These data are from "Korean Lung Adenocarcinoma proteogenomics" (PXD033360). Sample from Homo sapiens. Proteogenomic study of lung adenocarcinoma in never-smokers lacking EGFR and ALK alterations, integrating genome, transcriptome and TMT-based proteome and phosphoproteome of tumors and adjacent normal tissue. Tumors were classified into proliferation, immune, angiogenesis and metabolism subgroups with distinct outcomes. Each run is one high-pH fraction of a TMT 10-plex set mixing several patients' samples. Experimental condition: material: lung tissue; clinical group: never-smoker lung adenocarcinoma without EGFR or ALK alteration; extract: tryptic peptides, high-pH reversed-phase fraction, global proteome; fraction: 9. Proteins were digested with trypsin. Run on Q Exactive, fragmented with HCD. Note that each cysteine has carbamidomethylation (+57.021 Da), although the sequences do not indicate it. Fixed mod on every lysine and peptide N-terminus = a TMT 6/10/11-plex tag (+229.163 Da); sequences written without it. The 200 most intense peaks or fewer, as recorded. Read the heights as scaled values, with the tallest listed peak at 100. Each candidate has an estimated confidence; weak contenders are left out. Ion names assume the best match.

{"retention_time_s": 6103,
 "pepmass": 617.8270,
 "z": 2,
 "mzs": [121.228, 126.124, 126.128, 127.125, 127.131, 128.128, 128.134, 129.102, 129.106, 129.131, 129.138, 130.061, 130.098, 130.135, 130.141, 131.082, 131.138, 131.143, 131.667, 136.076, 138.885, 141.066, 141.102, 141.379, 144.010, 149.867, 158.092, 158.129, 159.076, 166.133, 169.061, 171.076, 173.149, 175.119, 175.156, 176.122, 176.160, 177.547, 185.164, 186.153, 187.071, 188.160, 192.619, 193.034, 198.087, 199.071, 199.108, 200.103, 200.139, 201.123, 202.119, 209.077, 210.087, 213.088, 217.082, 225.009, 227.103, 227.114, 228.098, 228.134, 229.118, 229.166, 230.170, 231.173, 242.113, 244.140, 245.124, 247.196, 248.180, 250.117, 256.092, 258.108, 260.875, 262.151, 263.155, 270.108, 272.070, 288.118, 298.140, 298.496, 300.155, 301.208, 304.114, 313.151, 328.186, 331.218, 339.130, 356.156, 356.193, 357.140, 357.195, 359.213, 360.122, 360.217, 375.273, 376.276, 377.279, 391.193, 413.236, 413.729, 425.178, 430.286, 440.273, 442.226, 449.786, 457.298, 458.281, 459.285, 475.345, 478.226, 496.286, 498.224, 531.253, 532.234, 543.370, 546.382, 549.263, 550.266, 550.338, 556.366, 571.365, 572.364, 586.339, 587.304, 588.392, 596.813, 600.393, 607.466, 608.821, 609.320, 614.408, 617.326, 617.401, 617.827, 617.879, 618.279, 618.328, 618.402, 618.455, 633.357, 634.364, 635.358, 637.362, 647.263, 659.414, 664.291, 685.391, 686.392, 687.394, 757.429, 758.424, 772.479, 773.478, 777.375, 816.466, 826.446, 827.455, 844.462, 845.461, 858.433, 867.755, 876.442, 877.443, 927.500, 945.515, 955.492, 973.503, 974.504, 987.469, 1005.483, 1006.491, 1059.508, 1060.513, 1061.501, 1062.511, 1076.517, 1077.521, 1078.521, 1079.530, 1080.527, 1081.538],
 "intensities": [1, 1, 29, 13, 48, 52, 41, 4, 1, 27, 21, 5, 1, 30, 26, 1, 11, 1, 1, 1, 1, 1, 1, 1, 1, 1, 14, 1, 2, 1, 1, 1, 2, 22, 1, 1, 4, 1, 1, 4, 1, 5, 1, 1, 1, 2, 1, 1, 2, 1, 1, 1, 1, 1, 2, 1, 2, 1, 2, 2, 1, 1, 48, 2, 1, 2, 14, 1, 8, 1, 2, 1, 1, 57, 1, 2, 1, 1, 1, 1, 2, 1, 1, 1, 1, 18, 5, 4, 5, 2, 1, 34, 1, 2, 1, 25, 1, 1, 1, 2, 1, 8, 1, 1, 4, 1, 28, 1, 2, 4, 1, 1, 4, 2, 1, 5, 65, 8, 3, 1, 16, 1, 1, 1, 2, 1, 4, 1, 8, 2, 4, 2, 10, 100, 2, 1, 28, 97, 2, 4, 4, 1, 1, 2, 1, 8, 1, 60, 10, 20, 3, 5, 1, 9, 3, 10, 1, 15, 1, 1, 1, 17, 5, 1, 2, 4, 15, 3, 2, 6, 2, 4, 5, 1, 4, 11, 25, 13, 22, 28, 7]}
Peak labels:
y1 +R	175.12
y2 +S	262.15
y3 +E	391.19
y4 +S	478.23
y5 +A	549.26
y6 +D	664.29
y7 +L	777.38
y8 +V	876.44
b1 +E	359.21
b2 +V	458.28
b3 +L	571.37
b4 +D	686.39
b5 +A	757.43
b6 +S	844.46
b7 +E	973.50
y1-17	158.09
y2-18	244.14
y2-17	245.12
y5-18	531.25
y5-17	532.23
y6-17	647.26
y8-18	858.43
b2-18	440.27
b6-18	826.45
b7-18	955.49
a1	331.22
a2	430.29
a3	543.37
a6	816.47
a7	945.52
parent-18^2	608.82
parent^2	617.83
internal AS-28	131.08
internal AS-18	141.07
internal AS	159.08
internal DA	187.07
internal SE-18	199.07
internal LD-28	201.12
internal SE	217.08
internal LD	229.12
internal ASE-18	270.11
internal ASE	288.12
internal LDA	300.16
internal SES	304.11
internal VLD	328.19
cleaved tag	230.17
tag reporter	126.12
tag reporter	126.13
tag reporter	127.13
tag reporter	127.13
tag reporter	128.13
tag reporter	128.13
tag reporter	129.13
tag reporter	129.14
tag reporter	130.14
tag reporter	130.14
tag reporter	131.14
tag reporter	131.14
y1 isotope	176.12
cleaved tag isotope	231.17
y2 isotope	263.16
b1 isotope	360.22
b2 isotope	459.29
y5 isotope	550.27
b3 isotope	572.36
parent-18^2 isotope	609.32
parent^2 isotope	618.33
b4 isotope	687.39
b6-18 isotope	827.46
b6 isotope	845.46
y8 isotope	877.44
b7 isotope	974.50
Likeliest peptide: EVLDASESR [99%]
Elemental formula: C48[13C]4H88N13[15N]O20 | Monoisotopic mass: 1233.6404 Da | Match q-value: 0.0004 | Protein match: Rootletin (CROCC, Q5TZA2) | Organism: Homo sapiens | Neutral mass: 1233.639 Da | Order taken from the database: none